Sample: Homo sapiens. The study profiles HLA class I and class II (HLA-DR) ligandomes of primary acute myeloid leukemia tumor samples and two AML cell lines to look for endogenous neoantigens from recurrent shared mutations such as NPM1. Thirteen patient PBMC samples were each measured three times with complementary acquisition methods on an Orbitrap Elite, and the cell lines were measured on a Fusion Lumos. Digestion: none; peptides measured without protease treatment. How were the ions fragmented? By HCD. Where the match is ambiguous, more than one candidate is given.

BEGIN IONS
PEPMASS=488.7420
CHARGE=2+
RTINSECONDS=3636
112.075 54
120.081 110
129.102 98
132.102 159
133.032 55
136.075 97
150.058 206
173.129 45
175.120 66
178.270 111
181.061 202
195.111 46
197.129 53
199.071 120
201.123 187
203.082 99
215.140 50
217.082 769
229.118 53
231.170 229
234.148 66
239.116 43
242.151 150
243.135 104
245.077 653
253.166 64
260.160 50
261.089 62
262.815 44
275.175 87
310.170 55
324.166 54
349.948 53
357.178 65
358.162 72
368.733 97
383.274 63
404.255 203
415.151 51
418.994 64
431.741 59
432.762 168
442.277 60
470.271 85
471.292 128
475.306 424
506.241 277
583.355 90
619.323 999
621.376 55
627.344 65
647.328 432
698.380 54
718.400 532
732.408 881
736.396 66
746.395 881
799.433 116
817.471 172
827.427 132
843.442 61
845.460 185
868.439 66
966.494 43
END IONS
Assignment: DEILRAEM
Match probability: 99%
Alternatives: none
Mods: none; Monoisotopic mass: 975.4695 Da; Error: -0.1 ppm; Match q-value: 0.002; Species: Homo sapiens; Observed mass: 975.469 Da
Marked peaks: y5 = 619.323; y6 = 732.408; a2 = 217.082; b2 = 245.077; y4 = 506.241; y1 = 150.058; b7 = 827.427; a7 = 799.433; LRAE internal = 470.271; b3 = 358.162; b5 = 627.344; ILR internal = 383.274; y2-H2O = 261.089; y7-H2O = 843.442; b6 = 698.380